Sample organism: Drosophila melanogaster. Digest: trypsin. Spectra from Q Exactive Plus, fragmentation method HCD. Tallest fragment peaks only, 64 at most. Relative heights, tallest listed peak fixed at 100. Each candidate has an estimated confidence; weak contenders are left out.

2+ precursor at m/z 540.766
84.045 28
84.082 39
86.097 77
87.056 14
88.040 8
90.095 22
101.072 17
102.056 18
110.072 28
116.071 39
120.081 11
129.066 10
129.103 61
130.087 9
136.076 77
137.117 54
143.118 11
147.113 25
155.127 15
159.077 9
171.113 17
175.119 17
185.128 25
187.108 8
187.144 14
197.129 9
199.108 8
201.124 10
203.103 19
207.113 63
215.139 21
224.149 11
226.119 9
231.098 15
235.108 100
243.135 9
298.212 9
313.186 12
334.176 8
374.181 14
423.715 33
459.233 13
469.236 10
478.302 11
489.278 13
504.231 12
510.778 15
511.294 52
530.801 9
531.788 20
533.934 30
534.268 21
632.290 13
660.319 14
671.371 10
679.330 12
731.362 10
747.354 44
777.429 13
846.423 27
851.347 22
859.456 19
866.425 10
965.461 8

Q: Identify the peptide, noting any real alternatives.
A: YAVSGVHNHP 99%

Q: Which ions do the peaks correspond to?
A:
mz,ion
87.056,immonium N
110.072,immonium H
116.071,y1
136.076,immonium Y
207.113,a2
235.108,b2
334.176,b3
374.181,y7^2+
423.715,y8^2+
459.233,y9^2+
504.231,y4
660.319,y6
747.354,y7
846.423,y8
965.461,b9

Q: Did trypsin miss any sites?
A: None.

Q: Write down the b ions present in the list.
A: b2, b3 and b9.

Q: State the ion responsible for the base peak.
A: Ion b2 is the peak at m/z 235.108: the first 2 residues (YA), charge 1+.

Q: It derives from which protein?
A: Pre-mod(Mdg4)-B, isoform A (pre-mod(mdg4)-B, A0A0B4LHE8), residues 86 to 95 (not unique: other genes encoding it, 1).